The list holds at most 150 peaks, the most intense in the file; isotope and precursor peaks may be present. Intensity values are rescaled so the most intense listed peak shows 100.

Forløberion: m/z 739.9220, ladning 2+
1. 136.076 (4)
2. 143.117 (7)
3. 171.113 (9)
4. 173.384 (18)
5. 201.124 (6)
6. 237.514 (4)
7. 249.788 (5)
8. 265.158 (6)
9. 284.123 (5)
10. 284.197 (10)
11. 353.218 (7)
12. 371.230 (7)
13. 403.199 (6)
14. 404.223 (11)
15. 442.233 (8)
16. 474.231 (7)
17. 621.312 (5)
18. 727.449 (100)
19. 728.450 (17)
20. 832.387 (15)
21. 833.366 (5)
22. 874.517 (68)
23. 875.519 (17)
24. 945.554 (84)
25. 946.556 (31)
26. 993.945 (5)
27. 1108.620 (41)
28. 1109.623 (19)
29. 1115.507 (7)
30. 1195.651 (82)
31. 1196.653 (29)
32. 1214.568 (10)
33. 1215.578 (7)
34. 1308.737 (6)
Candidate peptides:
- GIISYAFPLLGATR (99%)
Precursor error: +0.1 ppm; Matched intensity: 83%; Bond coverage: 7 of 13; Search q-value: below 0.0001; Species: Ferrimicrobium acidiphilum; Measured neutral mass: 1477.829 Da; Order not shown by the fragments: G1-I2, P8-L10, G11-R14
Identified fragments: y7 at 727.45, y9 at 945.55, y11 at 1195.65, y8 at 874.52, y10 at 1108.62, y9 iso1 at 946.56, y11 iso1 at 1196.65, y10 iso1 at 1109.62, y7 iso1 at 728.45, y8 iso1 at 875.52, y4 at 404.22, b3 at 284.20, b2 at 171.11, b4-H2O at 353.22, b4 at 371.23, a2 at 143.12, y12 at 1308.74, int IS at 201.12, Y immonium at 136.08

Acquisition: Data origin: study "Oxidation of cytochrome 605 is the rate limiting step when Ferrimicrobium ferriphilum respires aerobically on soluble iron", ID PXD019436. Organism of origin: Ferrimicrobium acidiphilum DSM 19497. Conditions of this sample: strain: DSM 19497; material: cells. enzyme=trypsin. Instrument: Orbitrap Fusion, HCD.